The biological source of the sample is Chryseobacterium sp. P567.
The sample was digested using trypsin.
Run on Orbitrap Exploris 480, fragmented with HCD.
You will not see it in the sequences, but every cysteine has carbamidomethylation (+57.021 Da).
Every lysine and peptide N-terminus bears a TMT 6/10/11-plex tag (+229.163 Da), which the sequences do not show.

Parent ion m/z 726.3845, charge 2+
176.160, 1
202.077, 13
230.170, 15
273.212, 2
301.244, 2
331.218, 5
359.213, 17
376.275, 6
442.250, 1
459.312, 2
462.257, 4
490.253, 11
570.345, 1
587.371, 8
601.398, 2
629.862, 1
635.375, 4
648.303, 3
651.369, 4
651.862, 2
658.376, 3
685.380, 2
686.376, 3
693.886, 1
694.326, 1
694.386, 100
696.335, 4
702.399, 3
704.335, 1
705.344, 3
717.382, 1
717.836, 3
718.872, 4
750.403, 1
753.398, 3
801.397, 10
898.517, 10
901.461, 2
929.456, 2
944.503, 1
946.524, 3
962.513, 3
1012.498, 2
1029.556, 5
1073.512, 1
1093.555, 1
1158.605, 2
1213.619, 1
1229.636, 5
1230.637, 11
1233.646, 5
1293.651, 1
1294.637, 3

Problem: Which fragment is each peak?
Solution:
- y1, 376.28
- y3, 651.37
- y6, 962.51
- y7, 1093.56
- b1, 359.21
- b2, 490.25
- b4, 686.38
- b5, 801.40
- b6, 929.46
- y2-CH4SO, 459.31
- y3-CH4SO, 587.37
- y4-CH4SO, 702.40
- y6-CH4SO, 898.52
- y6-H2O, 944.50
- y7-CH4SO, 1029.56
- b7-CH4SO, 1012.50
- a1, 331.22
- a2, 462.26
- a4, 658.38
- a6, 901.46
- precursor-CH4SO++, 694.39
- precursor-H2O++, 717.38
- whole tag, 230.17

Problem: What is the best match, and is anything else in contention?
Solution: EMPVDQM(ox)K
Estimated probability: 0.99
Next best: none close

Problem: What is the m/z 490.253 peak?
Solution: The ion b2 accounts for m/z 490.253: the first 2 residues (EM), charge 1+.

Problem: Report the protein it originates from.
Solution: Gliding motility protein GldC (AOB46_04035, A0A0N0IYH9, Chryseobacterium indologenes), residues 59 to 66; it is shared, with other genes numbering 2.

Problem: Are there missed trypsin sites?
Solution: Zero missed sites.